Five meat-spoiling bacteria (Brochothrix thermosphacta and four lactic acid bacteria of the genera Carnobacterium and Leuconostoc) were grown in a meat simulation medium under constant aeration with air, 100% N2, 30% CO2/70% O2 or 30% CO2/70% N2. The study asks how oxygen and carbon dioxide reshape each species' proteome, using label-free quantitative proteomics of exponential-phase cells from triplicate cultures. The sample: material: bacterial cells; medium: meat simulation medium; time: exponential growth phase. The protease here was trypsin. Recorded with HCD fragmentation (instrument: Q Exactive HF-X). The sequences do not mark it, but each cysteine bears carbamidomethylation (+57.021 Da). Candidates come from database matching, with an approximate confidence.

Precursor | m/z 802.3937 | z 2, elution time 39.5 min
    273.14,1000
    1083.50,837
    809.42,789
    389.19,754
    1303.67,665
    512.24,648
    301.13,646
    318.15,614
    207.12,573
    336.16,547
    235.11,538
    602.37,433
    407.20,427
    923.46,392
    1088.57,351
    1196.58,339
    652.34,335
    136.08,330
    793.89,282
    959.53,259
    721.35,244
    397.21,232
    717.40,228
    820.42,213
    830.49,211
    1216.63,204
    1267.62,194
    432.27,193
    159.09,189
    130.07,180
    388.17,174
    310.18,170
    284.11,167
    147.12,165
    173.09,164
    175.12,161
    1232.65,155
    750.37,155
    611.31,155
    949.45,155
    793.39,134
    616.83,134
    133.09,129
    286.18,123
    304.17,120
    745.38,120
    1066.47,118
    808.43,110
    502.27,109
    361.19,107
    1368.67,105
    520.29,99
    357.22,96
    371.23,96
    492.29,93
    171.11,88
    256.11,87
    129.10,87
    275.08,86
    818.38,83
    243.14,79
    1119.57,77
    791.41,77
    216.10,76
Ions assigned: 175.12 [y1], 304.17 [y2], 432.27 [y3], 602.37 [y5], 717.40 [y6], 830.49 [y7], 959.53 [y8], 1088.57 [y9], 1216.63 [y10], 1303.67 [y11], 652.34 [y11^2], 745.38 [y12^2], 301.13 [b2], 388.17 [b3], 284.11 [b2-NH3], 273.14 [a2], 793.39 [parent-H2O^2], 793.89 [parent-NH3^2], 371.23 [IKE internal], 159.09 [immonium W]
Best candidate: NWSQEEIDGIKER, probability 0.90
PTMs: none; Molecular formula: C68H106N20O25; Monoisotopic mass: 1602.7638 Da; Backbone bonds with an ion: 11 of 12; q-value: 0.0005; Source protein: DUF59 domain-containing protein (CKN69_10670, A0A2R8A0K3); Location: 7-19; Taxon: Carnobacterium divergens; Neutral mass: 1602.773 Da; Residues the ladder does not order: G9-I10